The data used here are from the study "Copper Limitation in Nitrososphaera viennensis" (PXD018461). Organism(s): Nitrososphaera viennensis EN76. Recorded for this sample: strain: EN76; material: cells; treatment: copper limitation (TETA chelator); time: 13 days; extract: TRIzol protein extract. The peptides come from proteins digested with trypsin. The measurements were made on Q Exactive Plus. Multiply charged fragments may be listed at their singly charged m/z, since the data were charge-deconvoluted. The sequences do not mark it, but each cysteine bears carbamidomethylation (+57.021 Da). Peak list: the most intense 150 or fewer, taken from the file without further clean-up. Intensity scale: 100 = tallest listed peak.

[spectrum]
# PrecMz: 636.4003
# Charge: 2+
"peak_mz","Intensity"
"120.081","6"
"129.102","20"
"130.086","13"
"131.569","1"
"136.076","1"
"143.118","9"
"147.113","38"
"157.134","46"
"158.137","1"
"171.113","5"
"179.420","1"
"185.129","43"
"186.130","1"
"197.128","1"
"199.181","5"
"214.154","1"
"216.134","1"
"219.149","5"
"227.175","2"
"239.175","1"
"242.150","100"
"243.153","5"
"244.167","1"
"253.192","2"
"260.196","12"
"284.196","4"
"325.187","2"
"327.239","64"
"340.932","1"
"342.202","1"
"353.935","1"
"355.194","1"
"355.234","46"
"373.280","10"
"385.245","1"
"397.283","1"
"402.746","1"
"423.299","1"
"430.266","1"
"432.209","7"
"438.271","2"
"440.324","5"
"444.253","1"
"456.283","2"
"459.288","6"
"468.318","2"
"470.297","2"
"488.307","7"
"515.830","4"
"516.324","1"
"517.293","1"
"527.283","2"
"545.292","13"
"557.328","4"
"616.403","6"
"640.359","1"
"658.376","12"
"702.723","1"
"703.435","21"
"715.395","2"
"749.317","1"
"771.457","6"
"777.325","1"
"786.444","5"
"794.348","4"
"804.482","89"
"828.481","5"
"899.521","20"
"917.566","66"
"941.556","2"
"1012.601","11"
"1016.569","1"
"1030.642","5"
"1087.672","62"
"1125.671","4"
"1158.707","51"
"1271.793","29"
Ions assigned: 147.113 = y1, 260.196 = y2, 373.280 = y3, 488.307 = y4, 616.403 = y5, 703.435 = y6, 804.482 = y7, 402.746 = y7^2+, 917.566 = y8, 459.288 = y8^2+, 1030.642 = y9, 515.830 = y9^2+, 1087.672 = y10, 1158.707 = y11, 185.129 = b2, 242.150 = b3, 355.234 = b4, 468.318 = b5, 899.521 = b9, 1012.601 = b10, 129.102 = y1-H2O, 130.086 = y1-NH3, 470.297 = y4-H2O, 157.134 = a2, 214.154 = a3, 327.239 = a4, 440.324 = a5, 1271.793 = prec, 143.118 = GL-CO internal, 171.113 = GL internal, 199.181 = LI-CO internal, 216.134 = SK internal, 227.175 = LI internal, 284.196 = GLI internal, 342.202 = DIL internal, 385.245 = GLIT internal, 430.266 = ITSK internal, 432.209 = TSKD internal, 158.137 = a2 isotope, 186.130 = b2 isotope, 243.153 = b3 isotope
Candidate: IAGLITSKDILK, probability 99%
Molecular formula: C58H106N14O17
Calculated mass: 1270.7860 Da
Matched intensity: 90%
Backbone bonds with an ion: 11 of 11
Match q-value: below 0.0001
Taxon: Nitrososphaera viennensis